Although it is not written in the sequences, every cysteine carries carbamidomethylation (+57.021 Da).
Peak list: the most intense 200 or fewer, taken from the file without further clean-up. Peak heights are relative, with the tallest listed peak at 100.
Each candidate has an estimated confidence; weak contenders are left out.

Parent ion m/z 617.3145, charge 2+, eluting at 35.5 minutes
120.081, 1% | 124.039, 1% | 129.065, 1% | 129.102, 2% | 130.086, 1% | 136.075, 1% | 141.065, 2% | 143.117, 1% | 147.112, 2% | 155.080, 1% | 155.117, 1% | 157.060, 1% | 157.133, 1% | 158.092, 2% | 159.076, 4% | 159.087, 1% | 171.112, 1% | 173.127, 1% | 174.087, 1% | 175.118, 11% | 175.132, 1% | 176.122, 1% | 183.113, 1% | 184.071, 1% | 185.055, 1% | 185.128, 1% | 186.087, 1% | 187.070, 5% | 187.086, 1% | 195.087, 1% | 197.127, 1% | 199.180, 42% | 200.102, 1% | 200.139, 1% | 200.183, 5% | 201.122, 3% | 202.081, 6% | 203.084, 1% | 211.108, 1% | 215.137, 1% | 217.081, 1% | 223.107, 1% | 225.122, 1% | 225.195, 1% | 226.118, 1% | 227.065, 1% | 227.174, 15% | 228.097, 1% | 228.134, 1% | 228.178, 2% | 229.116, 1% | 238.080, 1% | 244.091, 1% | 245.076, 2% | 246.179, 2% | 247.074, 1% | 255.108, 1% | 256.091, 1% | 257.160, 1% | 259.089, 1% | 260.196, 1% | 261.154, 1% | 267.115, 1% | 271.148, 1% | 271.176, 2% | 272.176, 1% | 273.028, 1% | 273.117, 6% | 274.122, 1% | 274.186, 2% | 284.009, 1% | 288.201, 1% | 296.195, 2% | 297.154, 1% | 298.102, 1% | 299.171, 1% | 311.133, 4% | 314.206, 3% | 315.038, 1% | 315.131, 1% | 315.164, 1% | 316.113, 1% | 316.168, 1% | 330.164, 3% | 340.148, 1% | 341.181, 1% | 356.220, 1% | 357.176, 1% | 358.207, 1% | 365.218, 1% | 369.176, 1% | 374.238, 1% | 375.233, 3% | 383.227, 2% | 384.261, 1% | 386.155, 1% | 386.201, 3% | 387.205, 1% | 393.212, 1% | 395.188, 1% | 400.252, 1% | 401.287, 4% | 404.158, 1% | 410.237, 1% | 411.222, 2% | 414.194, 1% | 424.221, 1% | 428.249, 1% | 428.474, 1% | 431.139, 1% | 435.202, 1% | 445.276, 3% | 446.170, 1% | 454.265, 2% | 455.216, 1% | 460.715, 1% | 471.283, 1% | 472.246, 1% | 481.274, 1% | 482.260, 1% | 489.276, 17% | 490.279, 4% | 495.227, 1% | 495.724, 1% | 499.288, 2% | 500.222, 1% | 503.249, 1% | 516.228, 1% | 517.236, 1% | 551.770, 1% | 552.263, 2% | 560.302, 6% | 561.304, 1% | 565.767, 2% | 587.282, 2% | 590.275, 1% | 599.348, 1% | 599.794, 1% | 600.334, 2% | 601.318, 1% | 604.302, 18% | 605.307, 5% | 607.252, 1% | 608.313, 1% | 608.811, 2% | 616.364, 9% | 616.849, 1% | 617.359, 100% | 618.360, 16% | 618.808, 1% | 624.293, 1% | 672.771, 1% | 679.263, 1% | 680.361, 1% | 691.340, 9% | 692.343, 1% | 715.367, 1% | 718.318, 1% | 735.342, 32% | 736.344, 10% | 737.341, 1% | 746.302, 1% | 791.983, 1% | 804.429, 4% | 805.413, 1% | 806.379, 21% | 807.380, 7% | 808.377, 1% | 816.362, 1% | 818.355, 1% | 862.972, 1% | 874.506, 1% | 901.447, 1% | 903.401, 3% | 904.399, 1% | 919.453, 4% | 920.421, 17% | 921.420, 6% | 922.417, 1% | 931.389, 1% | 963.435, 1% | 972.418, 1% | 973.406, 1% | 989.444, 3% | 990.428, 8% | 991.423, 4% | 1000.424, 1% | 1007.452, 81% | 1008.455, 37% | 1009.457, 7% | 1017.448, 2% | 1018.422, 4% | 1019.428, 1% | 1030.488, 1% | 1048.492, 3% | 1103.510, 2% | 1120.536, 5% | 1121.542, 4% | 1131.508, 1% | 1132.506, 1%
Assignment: LLSNAMDNTVR, probability 99%
Formula: C50H88N16O18S; Theoretical neutral mass: 1232.6183 Da; Bond coverage: 10 of 10; From protein: U5 small nuclear ribonucleoprotein 40 kDa protein (SNRNP40, Q96DI7); Species: Homo sapiens
Peak annotations:
| m/z | ion |
|---|---|
| 175.118 | y1 |
| 274.186 | y2 |
| 375.233 | y3 |
| 489.276 | y4 |
| 604.302 | y5 |
| 735.342 | y6 |
| 806.379 | y7 |
| 920.421 | y8 |
| 460.715 | y8(2+) |
| 1007.452 | y9 |
| 1120.536 | y10 |
| 227.174 | b2 |
| 314.206 | b3 |
| 428.249 | b4 |
| 499.288 | b5 |
| 158.092 | y1-17 |
| 257.160 | y2-17 |
| 358.207 | y3-17 |
| 472.246 | y4-17 |
| 718.318 | y6-17 |
| 903.401 | y8-17 |
| 989.444 | y9-18 |
| 990.428 | y9-17 |
| 495.227 | y9-18(2+) |
| 1103.510 | y10-17 |
| 551.770 | y10-18(2+) |
| 552.263 | y10-17(2+) |
| 296.195 | b3-18 |
| 410.237 | b4-18 |
| 411.222 | b4-17 |
| 481.274 | b5-18 |
| 482.260 | b5-17 |
| 199.180 | a2 |
| 400.252 | a4 |
| 608.313 | precursor-18(2+) |
| 173.127 | int. LS-28 |
| 174.087 | int. SN-28 |
| 183.113 | int. LS-18 |
| 184.071 | int. SN-18 |
| 186.087 | int. NA |
| 201.122 | int. LS |
| 202.081 | int. SN |
| 203.084 | int. AM |
| 247.074 | int. MD |
| 255.108 | int. SNA-18 |
| 273.117 | int. SNA |
| 297.154 | int. LSN-18 |
| 315.164 | int. LSN |
| 386.201 | int. LSNA |
| 404.158 | int. SNAM |
| 176.122 | y1 13C |
| 200.183 | a2 13C |
| 228.178 | b2 13C |
| 274.122 | int. SNA 13C |
| 316.168 | int. LSN 13C |
| 387.205 | int. LSNA 13C |
| 490.279 | y4 13C |
| 495.724 | y9-18(2+) 13C |
| 605.307 | y5 13C |
| 736.344 | y6 13C |
| 737.341 | y6 13C2 |
| 807.380 | y7 13C |
| 808.377 | y7 13C2 |
| 904.399 | y8-17 13C |
| 921.420 | y8 13C |
| 922.417 | y8 13C2 |
| 1008.455 | y9 13C |
| 1009.457 | y9 13C2 |
| 1121.542 | y10 13C |

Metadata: Taxonomy: Homo sapiens. Precursors were fragmented using HCD.